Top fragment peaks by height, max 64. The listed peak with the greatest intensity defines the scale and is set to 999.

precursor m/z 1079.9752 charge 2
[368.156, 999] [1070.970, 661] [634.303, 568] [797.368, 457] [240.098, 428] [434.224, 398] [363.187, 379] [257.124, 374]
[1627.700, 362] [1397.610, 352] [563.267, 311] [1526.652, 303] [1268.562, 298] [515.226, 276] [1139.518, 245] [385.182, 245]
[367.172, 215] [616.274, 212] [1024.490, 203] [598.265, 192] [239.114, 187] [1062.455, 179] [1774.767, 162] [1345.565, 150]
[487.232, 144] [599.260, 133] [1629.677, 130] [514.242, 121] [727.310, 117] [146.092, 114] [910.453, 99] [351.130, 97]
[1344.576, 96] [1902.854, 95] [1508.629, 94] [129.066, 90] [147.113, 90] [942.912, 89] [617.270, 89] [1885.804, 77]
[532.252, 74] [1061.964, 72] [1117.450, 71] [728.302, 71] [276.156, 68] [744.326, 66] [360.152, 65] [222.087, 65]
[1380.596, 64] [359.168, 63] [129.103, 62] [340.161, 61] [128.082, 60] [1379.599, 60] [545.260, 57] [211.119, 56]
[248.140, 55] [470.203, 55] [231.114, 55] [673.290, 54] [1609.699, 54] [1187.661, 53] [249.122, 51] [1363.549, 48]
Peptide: QQQFTEEEDNLYAEASEK - very high, 99%
Theoretical neutral mass: 2157.9338 Da
Share of listed intensity explained: 81%
Bond coverage: 16 of 17
Observed mass: 2157.936 Da
Order taken from the database: none
Peaks accounted for:
[368.156, 999](b3-NH3) [1070.970, 661](precursor-H2O^2+) [634.303, 568](y6) [797.368, 457](y7) [240.098, 428](b2-NH3) [434.224, 398](y4) [363.187, 379](y3) [257.124, 374](b2)
[1627.700, 362](y14) [1397.610, 352](y12) [563.267, 311](y5) [1526.652, 303](y13) [1268.562, 298](y11) [515.226, 276](b4-NH3) [1139.518, 245](y10) [385.182, 245](b3)
[367.172, 215](b3-H2O) [616.274, 212](b5-NH3) [1024.490, 203](y9) [598.265, 192](?) [239.114, 187](b2-H2O) [1062.455, 179](?) [1774.767, 162](y15) [1345.565, 150](b11-NH3)
[487.232, 144](?) [599.260, 133](?) [1629.677, 130](?) [514.242, 121](b4-H2O) [727.310, 117](?) [146.092, 114](?) [910.453, 99](y8) [351.130, 97](?)
[1344.576, 96](b11-H2O) [1902.854, 95](?) [1508.629, 94](b12-NH3) [129.066, 90](?) [147.113, 90](y1) [942.912, 89](y16-H2O^2+) [617.270, 89](?) [1885.804, 77](y16-NH3)
[532.252, 74](b4) [1061.964, 72](?) [1117.450, 71](b9-H2O) [728.302, 71](?) [276.156, 68](y2) [744.326, 66](b6-H2O) [360.152, 65](?) [222.087, 65](?)
[1380.596, 64](y12-H2O isotope) [359.168, 63](?) [129.103, 62](y1-H2O) [340.161, 61](?) [128.082, 60](?) [1379.599, 60](y12-H2O) [545.260, 57](y5-H2O) [211.119, 56](?)
[248.140, 55](?) [470.203, 55](?) [231.114, 55](FT-H2O internal) [673.290, 54](?) [1609.699, 54](y14-H2O) [1187.661, 53](?) [249.122, 51](FT internal) [1363.549, 48](?)

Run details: Sampled organism(s): Homo sapiens. The peptides result from digestion with trypsin. The spectra were recorded with HCD fragmentation.